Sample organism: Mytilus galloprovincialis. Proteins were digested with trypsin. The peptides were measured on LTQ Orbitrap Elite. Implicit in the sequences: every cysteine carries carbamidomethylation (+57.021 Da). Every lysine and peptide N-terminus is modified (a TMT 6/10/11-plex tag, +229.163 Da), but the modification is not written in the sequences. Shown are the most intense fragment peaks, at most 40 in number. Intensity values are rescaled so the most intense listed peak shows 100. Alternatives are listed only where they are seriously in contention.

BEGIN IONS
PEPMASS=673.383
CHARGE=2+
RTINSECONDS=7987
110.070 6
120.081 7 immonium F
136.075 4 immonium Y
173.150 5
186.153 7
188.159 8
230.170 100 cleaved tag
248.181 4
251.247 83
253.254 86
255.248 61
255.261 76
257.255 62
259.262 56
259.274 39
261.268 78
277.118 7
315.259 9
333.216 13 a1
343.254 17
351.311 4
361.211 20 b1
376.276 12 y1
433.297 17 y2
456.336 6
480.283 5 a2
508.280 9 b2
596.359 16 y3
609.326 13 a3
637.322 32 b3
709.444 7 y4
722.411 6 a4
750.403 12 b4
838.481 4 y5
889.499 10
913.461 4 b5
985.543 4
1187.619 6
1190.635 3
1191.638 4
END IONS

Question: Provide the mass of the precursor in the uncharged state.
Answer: 1344.751 Da. Working: subtract the proton mass 1.00728 from the m/z, then multiply by 2.

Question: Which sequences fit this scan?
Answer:
#1 MFELYGK [0.99]